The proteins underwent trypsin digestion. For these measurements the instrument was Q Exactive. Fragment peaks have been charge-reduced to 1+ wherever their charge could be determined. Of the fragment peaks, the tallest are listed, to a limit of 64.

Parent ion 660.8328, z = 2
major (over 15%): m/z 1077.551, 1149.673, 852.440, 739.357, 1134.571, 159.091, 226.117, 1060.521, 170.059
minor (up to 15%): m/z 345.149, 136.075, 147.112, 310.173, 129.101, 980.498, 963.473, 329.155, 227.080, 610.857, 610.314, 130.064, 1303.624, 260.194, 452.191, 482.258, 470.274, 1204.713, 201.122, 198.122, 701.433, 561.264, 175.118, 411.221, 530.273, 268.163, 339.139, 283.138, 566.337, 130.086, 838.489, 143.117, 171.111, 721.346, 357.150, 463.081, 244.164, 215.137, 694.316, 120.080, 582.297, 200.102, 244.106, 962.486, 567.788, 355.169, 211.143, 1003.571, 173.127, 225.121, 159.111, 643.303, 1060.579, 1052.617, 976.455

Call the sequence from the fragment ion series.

Since the precursor at m/z 660.8328 has charge 2+, its neutral mass is 1319.651 Da.

In the y series, reading runs from the C-terminus and begins at water plus a proton (19.018):
y1 147.112: +128.094 = K
y2 310.173: +163.061 = Y
y3 411.221: +101.048 = T
y4 482.258: +71.037 = A
y5 610.314: +128.056 = Q
y6 739.357: +129.043 = E
y7 852.440: +113.083 = L/I
y8 980.498: +128.058 = Q
y9 1077.551: +97.053 = P
y10 1134.571: +57.020 = G
Beyond the last y ion, up to the whole peptide (MH+): 186.09 = W

b series, N-terminal residue first, counted from a proton (1.007):
b2 244.106: +243.099 = a gap that may be D + Q, or E + N, or G + W (this step gives no order)
b ion 582.297: +338.191 = a stretch of undetermined residues

The peptide matched here is WGPQLEQATYK; its mass is calculated as 1319.651 Da. The ladders do not distinguish L from I.

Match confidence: very high, 99%
Assigned peaks:
- y9+, 1077.551
- y7+, 852.440
- y6+, 739.357
- y10+, 1134.571
- imm. W, 159.091
- int. PQ, 226.117
- y9-NH3+, 1060.521
- imm. Y, 136.075
- y1+, 147.112
- y2+, 310.173
- y1-H2O+, 129.101
- y8+, 980.498
- y8-NH3+, 963.473
- y5+, 610.314
- b4-NH3+, 452.191
- y4+, 482.258
- int. PQ-CO, 198.122
- y3+, 411.221
- y9-H2O++, 530.273
- int. GPQ, 283.138
- y1-NH3+, 130.086
- y6-H2O+, 721.346
- b6-NH3+, 694.316
- b5+, 582.297
- int. QA, 200.102
- b2+, 244.106
- y8-H2O+, 962.486
- y10++, 567.788